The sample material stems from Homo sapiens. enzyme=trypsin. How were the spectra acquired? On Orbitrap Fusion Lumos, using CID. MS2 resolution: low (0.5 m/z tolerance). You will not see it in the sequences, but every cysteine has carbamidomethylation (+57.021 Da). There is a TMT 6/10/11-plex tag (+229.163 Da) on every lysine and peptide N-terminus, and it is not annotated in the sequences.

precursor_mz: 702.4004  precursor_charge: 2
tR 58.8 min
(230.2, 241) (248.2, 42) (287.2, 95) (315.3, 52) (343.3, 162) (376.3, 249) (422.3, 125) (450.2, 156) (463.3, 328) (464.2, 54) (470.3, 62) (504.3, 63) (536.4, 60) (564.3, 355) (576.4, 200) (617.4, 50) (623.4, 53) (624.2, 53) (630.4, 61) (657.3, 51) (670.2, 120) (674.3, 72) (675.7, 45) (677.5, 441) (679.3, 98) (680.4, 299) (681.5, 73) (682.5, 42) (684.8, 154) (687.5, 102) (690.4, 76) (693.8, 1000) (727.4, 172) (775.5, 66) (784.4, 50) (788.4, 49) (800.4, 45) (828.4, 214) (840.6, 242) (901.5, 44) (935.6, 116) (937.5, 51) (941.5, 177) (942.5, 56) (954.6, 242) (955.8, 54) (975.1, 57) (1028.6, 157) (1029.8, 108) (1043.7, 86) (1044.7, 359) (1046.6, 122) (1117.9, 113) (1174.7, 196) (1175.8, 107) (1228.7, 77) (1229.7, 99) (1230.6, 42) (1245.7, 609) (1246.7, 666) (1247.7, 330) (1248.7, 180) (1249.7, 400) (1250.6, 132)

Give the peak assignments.
y1 376.3 | y2 463.3 | y3 576.4 | y4 677.5 | y5 840.6 | y6 954.6 | y7 1117.9 | b1 287.2 | b2 450.2 | b3 564.3 | b4 727.4 | b5 828.4 | b6 941.5 | b7 1028.6 | y6-NH3 937.5 | a2 422.3 | a3 536.4 | a5 800.4 | prec-H2O 2+ 693.8 | y2 13C 464.2 | b6 13C 942.5 | y6 13C 955.8 | b7 13C 1029.8

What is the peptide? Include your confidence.
GYNYTLSK
Match probability: 0.99

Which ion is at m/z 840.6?
m/z 840.6 is assigned as y5, that is, the last 5 residues (YTLSK), charge 1+.